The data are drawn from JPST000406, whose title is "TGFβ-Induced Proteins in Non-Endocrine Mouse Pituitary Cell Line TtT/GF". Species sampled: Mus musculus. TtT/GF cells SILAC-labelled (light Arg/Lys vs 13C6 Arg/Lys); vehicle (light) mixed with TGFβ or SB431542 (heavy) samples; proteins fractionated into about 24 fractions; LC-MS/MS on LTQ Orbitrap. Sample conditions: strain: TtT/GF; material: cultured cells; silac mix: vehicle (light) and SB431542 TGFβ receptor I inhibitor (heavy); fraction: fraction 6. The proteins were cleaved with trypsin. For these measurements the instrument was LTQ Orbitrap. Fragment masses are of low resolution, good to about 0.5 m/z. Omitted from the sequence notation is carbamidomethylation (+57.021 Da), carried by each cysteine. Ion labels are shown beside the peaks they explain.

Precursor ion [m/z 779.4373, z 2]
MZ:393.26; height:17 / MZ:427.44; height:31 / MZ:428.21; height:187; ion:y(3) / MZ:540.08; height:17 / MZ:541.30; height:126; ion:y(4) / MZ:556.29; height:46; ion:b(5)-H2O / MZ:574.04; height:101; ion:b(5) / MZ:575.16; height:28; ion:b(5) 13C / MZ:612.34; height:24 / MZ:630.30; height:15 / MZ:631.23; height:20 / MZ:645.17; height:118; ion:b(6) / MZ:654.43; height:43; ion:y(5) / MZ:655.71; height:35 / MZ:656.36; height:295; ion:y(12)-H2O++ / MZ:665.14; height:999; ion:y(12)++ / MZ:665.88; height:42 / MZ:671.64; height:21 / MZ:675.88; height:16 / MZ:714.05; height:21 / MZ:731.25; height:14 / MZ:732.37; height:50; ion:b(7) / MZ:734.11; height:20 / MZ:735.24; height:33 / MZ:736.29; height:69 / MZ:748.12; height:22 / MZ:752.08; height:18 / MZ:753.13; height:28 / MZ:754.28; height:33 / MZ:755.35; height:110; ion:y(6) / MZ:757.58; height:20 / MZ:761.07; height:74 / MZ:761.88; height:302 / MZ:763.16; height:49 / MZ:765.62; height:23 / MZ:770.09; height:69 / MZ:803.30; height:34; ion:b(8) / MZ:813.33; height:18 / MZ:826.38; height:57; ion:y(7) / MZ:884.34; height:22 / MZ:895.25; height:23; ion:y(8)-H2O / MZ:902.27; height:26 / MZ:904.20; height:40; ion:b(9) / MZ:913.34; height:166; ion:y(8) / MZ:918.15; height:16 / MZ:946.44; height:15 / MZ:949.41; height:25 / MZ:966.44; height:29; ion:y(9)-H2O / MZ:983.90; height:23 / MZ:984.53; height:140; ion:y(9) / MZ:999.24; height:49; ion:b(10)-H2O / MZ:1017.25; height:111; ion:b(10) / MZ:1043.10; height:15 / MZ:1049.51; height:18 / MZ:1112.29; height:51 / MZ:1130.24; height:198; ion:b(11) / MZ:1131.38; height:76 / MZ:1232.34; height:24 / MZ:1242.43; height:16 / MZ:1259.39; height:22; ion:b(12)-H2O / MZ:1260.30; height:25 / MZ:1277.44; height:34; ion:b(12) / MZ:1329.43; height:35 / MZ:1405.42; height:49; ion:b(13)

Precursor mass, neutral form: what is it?
1556.860 Da = 2 × (m/z − 1.00728).

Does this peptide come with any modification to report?
Yes, record a heavy SILAC label on K14.

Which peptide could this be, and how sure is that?
LDPTFASATLLFQK[Label:13C(6)] (99%)

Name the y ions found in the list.
y3, y4, y5, y6, y7, y8, y9 and y12.

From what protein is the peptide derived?
Xanthine dehydrogenase/oxidase (Xdh, Q00519), residues 541 to 554.